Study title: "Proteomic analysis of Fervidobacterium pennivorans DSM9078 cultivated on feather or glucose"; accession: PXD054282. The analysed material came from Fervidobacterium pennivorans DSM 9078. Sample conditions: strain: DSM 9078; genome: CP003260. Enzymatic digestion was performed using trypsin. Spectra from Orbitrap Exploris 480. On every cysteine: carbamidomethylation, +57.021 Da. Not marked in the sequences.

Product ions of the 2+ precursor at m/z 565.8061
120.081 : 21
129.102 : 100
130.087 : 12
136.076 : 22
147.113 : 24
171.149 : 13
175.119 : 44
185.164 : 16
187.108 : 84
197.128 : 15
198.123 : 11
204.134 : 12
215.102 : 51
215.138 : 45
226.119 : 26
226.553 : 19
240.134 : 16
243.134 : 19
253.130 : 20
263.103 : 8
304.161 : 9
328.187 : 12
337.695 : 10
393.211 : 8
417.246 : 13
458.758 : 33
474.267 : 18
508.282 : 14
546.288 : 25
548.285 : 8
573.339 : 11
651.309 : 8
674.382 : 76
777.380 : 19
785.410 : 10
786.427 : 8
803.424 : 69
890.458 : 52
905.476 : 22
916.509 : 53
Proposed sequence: DVLEKELER (99%)
Mods: none
Formula: C48H83N13O18
Intensity explained: 53%
Cleavages seen: 7 of 8
Taxon: Fervidobacterium pennivorans
Explained peaks:
a(2)	187.108
y(5)	674.382
y(6)	803.424
y(7)	916.509
b(2)	215.102
internal-LE-CO	215.138
y(1)	175.119
y(7)^2	458.758
y(4)	546.288
internal-LE	243.134
y(3)	417.246
b(3)	328.187
y(5)^2	337.695
y(6)-H2O	785.410
y(2)	304.161
y(6)-H2O^2	393.211